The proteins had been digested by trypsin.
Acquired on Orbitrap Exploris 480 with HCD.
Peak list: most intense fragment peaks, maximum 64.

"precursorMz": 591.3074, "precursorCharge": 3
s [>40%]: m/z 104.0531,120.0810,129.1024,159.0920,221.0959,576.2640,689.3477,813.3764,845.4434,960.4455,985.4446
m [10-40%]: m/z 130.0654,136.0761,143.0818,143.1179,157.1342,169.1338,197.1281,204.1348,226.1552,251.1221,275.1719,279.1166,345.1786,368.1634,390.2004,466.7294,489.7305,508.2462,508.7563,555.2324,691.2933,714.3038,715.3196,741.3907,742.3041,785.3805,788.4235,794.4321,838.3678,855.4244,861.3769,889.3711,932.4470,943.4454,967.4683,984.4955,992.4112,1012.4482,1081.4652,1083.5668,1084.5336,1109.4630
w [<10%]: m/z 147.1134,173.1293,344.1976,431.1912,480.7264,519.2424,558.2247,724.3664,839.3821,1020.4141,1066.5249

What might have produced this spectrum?
KADIAAGNWGVIGEDAGK
Probability: 99%

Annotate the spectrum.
{"y1-H2O": 129.1024, "y1": 147.1134, "Imm-W": 159.0920, "y2": 204.1348, "y5-H2O 2+": 251.1221, "y3": 275.1719, "y7 2+": 345.1786, "y4": 390.2004, "y5": 519.2424, "y6": 576.2640, "y7": 689.3477, "b8-NH3": 724.3664, "b8": 741.3907, "y8": 788.4235, "y9": 845.4434, "b10-NH3": 967.4683, "b10": 984.4955, "b11-NH3": 1066.5249, "b11": 1083.5668}